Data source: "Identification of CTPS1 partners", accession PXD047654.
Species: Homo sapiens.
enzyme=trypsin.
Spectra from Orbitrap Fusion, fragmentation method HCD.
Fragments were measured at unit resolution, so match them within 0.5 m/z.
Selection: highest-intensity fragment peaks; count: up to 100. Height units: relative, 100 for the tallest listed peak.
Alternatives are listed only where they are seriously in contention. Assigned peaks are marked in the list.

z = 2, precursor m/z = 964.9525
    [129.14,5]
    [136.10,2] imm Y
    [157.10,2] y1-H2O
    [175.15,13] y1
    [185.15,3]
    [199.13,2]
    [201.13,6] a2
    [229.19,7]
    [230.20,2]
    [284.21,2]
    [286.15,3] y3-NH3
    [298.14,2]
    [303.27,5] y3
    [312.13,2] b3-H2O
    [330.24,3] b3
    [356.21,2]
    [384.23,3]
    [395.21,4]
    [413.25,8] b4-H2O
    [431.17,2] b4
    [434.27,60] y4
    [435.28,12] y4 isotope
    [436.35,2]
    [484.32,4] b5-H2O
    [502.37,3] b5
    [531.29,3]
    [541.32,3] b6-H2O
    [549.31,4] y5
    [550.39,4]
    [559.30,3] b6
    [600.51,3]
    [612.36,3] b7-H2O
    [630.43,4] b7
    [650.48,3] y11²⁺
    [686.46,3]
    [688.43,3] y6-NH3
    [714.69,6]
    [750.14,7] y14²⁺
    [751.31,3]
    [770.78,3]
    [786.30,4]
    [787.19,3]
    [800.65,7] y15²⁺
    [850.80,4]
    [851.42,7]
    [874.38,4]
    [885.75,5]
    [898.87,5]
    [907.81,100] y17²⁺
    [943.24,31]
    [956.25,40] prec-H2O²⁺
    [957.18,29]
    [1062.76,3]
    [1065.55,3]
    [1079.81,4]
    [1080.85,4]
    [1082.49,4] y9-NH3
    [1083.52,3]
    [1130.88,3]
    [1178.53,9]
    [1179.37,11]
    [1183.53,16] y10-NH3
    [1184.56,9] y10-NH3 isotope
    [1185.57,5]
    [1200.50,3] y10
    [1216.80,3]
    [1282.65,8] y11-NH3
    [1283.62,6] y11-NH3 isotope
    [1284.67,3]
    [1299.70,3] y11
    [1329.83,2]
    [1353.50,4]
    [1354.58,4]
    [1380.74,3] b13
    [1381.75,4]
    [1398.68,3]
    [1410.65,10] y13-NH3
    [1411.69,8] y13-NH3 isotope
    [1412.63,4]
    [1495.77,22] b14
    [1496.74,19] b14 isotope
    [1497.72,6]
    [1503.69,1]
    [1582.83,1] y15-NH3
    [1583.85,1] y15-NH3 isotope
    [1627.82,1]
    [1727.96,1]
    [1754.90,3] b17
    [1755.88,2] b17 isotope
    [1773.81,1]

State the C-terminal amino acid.
Arginine (R)

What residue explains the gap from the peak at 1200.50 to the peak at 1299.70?
The observed gap, 99.20, agrees with the residue mass of valine (V), 99.07.

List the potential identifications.
DLTTAGAVTQCYRDMGAR (prob. 0.99)

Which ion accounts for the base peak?
m/z: 907.81 | Ion: y17²⁺ | Description: the last 17 residues (LTTAGAVTQCYRDMGAR), charge 2+

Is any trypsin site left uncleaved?
Cleavage was missed after R13, for a total of 1.

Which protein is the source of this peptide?
Large ribosomal subunit protein eL20 (RPL18A, Q02543), residues 99 to 116.